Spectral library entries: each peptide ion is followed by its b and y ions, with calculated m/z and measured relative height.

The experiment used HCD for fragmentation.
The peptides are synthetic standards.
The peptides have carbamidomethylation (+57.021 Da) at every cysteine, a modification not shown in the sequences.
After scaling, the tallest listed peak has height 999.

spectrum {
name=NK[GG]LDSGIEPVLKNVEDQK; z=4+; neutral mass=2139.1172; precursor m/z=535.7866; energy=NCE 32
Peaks
147.11=280 "y1";
275.17=320 "y2";
357.19=230 "b2";
390.20=110 "y3";
390.56=140 "y10³⁺";
430.73=60 "y7²⁺";
470.27=110 "b3";
471.26=50 "y12³⁺";
487.27=120 "y8²⁺";
519.24=110 "y4";
536.80=180 "y9²⁺";
585.33=999 "y10²⁺";
618.31=80 "y5";
640.85=370 "b11²⁺";
649.85=80 "y11²⁺";
729.35=579 "b6";
732.35=250 "y6";
778.42=110 "y14²⁺";
842.44=240 "b7";
860.45=240 "y7";
971.48=80 "b8";
973.53=280 "y8";
1072.60=60 "y9";
1169.65=80 "y10"
}

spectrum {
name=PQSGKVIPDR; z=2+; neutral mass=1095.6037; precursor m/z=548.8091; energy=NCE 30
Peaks
175.12=360 "y1";
226.12=509 "b2";
313.15=170 "b3";
370.17=80 "b4";
387.20=360 "y3";
436.25=180 "y8²⁺";
498.27=100 "b5";
500.28=549 "y4";
597.34=110 "b6";
599.35=290 "y5";
710.42=140 "b7";
727.45=80 "y6";
784.47=200 "y7";
871.50=999 "y8";
922.50=100 "b9";
999.56=110 "y9"
}

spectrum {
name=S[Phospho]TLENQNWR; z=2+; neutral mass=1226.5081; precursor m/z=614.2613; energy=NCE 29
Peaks
175.12=80 "y1";
269.05=30 "b2";
359.17=10 "y5²⁺";
361.20=80 "y2";
382.14=50 "b3";
423.70=10 "y6²⁺";
475.24=160 "y3";
480.24=50 "y7²⁺";
603.30=140 "y4";
717.34=529 "y5";
846.39=999 "y6";
959.47=150 "y7";
1060.52=20 "y8"
}

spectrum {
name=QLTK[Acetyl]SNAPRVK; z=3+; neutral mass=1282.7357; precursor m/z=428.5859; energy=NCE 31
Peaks
147.11=90 "y1";
242.15=30 "b2";
246.18=10 "y2";
250.17=110 "y4²⁺";
285.69=80 "y5²⁺";
342.71=50 "y6²⁺";
386.23=240 "y7²⁺";
402.28=40 "y3";
471.28=260 "y8²⁺";
499.34=999 "y4";
513.30=70 "b4";
521.80=230 "y9²⁺";
569.32=30 "b10²⁺";
570.37=330 "y5";
578.35=10 "y10²⁺";
684.42=220 "y6";
771.45=529 "y7";
941.55=30 "y8"
}

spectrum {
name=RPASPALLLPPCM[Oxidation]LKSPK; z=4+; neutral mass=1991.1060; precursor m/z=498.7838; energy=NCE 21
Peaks
255.15=20 "b5²⁺";
290.66=10 "b6²⁺";
347.21=70 "b7²⁺";
358.52=70 "y9³⁺";
396.22=30 "y10³⁺";
403.75=210 "b8²⁺";
412.23=10 "b4";
460.29=100 "b9²⁺";
488.75=40 "y8²⁺";
537.28=999 "y9²⁺";
580.32=110 "b6";
593.82=230 "y10²⁺";
650.36=90 "y11²⁺";
693.40=180 "b7";
706.90=30 "y12²⁺";
806.49=160 "b8";
919.57=20 "b9"
}